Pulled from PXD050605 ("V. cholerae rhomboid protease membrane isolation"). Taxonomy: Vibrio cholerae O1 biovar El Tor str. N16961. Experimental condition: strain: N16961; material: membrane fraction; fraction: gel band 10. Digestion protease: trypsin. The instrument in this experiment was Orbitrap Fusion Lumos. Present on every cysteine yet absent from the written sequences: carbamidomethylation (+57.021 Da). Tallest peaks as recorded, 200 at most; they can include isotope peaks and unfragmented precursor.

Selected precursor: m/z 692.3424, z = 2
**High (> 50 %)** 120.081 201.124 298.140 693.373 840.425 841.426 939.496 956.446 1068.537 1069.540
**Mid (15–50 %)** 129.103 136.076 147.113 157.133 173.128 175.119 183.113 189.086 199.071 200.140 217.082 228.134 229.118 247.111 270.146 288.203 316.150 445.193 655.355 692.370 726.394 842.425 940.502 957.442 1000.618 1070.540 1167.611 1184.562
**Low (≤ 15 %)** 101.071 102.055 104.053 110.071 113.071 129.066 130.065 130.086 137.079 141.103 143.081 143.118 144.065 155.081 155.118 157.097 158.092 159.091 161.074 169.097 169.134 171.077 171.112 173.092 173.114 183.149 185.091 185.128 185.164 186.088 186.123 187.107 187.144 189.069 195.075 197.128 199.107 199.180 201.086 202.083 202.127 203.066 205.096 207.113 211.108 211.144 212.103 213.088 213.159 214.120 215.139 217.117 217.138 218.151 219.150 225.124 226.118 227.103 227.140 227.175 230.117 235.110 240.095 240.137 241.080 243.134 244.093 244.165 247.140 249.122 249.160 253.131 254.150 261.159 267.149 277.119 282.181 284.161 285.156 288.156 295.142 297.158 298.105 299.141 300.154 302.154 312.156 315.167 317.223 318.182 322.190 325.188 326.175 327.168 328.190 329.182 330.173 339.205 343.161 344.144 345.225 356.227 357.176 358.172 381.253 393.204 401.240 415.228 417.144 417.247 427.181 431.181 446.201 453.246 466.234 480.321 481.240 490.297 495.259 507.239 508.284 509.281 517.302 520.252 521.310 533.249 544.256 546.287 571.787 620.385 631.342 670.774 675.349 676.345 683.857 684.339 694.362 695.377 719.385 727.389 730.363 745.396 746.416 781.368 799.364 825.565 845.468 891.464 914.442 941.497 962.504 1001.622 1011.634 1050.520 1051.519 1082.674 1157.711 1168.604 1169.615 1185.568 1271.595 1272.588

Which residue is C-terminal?
R, that is, arginine.

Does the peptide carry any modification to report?
No modification to report.

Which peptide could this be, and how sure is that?
DTVEVFFEEIR, 99%

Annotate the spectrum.
175.119 [y1], 288.203 [y2], 417.247 [y3], 546.287 [y4], 840.425 [y6], 939.496 [y7], 1068.537 [y8], 1167.611 [y9], 217.082 [b2], 316.150 [b3], 445.193 [b4], 544.256 [b5], 158.092 [y1-17], 675.349 [y5-18], 1050.520 [y8-18], 199.071 [b2-18], 298.140 [b3-18], 427.181 [b4-18], 189.086 [a2], 288.156 [a3], 328.190 [int(VEV)], 102.055 [immonium E], 120.081 [immonium F], 299.141 [b3-18 13C], 446.201 [b4 13C], 940.502 [y7 13C], 941.497 [y7 13C2], 1051.519 [y8-18 13C], 1069.540 [y8 13C], 1070.540 [y8 13C2], 1168.604 [y9 13C], 1169.615 [y9 13C2]
Likely also present: LSNLDDAFSVFR [z=2] - 201.124 [b2], 315.167 [b3], 322.190 [y2], 655.355 [y5], 726.394 [y6], 841.426 [y7], 956.446 [y8]